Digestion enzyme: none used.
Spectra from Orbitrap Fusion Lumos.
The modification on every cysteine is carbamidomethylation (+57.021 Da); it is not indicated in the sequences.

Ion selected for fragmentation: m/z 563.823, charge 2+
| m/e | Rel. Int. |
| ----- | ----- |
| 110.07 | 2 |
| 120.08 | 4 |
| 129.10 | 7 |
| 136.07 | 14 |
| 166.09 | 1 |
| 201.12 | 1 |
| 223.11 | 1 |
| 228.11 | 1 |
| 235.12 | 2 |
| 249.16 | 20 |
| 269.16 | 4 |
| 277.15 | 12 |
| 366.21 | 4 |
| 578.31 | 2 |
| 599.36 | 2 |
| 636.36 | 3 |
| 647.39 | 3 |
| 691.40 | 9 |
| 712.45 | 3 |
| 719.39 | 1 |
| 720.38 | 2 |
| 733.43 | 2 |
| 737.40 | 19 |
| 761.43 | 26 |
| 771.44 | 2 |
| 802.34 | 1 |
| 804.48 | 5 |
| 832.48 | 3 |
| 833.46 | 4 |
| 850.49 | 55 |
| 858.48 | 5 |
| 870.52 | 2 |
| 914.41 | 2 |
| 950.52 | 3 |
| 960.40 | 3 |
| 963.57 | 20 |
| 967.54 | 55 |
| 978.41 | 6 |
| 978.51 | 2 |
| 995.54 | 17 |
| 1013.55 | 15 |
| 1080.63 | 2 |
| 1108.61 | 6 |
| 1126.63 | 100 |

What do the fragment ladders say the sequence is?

The precursor m/z of 563.823 at charge 2+ translates to a neutral mass of 1125.631 Da.

y ladder from the C-terminus, baseline water + proton = 19.018:
y2 269.16: +250.14 = a gap that could be H + L/I
y3 366.21: +97.05 = P
y5 636.36: +270.15 = a gap that could be N + R
y6 737.40: +101.04 = T
y7 850.49: +113.09 = L/I
y8 963.57: +113.08 = L/I
MH+ - last y ion: 163.07 = Y

We read the b series from the N-terminus, starting from a proton (1.007):
b2 277.15: +276.14 = a gap that could be L/I + Y
b(n) 647.39: +370.24 = a stretch of undetermined residues
b(n) 761.43: +114.04 = N
b(n) 858.48: +97.05 = P
b(n) 995.54: +137.06 = H
Gap between the last b ion and the whole peptide (MH+, less water): 113.09 = L/I

The complement of y 636.36 lies 156.10 from b 647.39: R

Calculated mass 1125.629 Da; matched peptide YLLTRNPHL. The mass differences alone cannot distinguish L from I.

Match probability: 99%
Labelled peaks: 1126.63 is p | 850.49 is y7 | 967.54 is a8 | 761.43 is b6 | 249.16 is a2 | 963.57 is y8 | 737.40 is y6 | 995.54 is b8 | 136.07 is imm Y | 277.15 is b2 | 858.48 is b7 | 833.46 is y7-NH3 | 366.21 is y3 | 269.16 is y2 | 636.36 is y5 | 647.39 is b5 | 832.48 is y7-H2O | 733.43 is a6 | 978.51 is b8-NH3 | 720.38 is y6-NH3 | 110.07 is imm H | 235.12 is int PH | 719.39 is y6-H2O